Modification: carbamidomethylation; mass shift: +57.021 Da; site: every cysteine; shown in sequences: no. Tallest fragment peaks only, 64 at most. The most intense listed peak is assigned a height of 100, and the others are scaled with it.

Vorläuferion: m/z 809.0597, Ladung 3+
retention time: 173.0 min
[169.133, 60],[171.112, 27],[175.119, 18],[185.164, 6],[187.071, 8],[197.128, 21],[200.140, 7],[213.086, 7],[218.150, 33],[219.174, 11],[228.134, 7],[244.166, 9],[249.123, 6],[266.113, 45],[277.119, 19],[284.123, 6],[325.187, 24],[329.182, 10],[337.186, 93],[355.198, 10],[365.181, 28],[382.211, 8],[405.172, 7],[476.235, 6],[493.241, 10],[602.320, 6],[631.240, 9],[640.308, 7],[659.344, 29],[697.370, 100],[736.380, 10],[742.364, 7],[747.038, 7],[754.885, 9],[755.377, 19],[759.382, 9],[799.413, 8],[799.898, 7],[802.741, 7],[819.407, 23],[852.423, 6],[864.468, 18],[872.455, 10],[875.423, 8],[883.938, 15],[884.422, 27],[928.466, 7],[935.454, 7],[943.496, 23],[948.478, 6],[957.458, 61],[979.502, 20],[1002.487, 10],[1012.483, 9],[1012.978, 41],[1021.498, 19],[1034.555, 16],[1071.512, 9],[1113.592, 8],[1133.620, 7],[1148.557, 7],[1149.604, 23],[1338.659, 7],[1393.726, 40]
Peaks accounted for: 169.133 int. PV-CO | 171.112 int. GL | 187.071 b2 | 197.128 int. PV | 200.140 y2-H2O | 213.086 int. DP | 218.150 y2 | 228.134 int. VQ | 249.123 int. FE-CO | 266.113 b3-H2O | 277.119 int. FE | 284.123 b3 | 325.187 int. PVQ | 329.182 y3-H2O | 365.181 b4-H2O | 405.172 int. QFE | 476.235 y4 | 493.241 b5-H2O | 640.308 b6-H2O | 697.370 y12^2 | 736.380 y6 | 754.885 y13^2 | 819.407 y14^2 | 864.468 y7 | 875.423 y15-NH3^2 | 883.938 y15^2 | 957.458 y16^2 | 979.502 y8 | 1012.483 y17-H2O^2 | 1012.978 y17-NH3^2 | 1021.498 y17^2 | 1149.604 y10 | 1393.726 y12
Best candidate: EGPVQFEEDPFGLDKFLEEAK isolated at M+1
Probability correct: 90%
Modifications: none; Molecular formula: C111H162N24O37; Intensity explained: 64%; Taxon: Homo sapiens; Order taken from the database: E1-G2, P10-F11, G12-L13, F16-L17, A20-K21

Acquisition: The biological source of the sample is Homo sapiens. Sample details: material: colon mucosal biopsy (sigmoid colon); clinical group: healthy; treatment: formalin-fixed paraffin-embedded; time: 30 min at room temperature before stabilization; method: label-free nanoLC-MS/MS, Q Exactive Plus, positive HCD. Protease for the digest: trypsin. Fragmentation technique: HCD.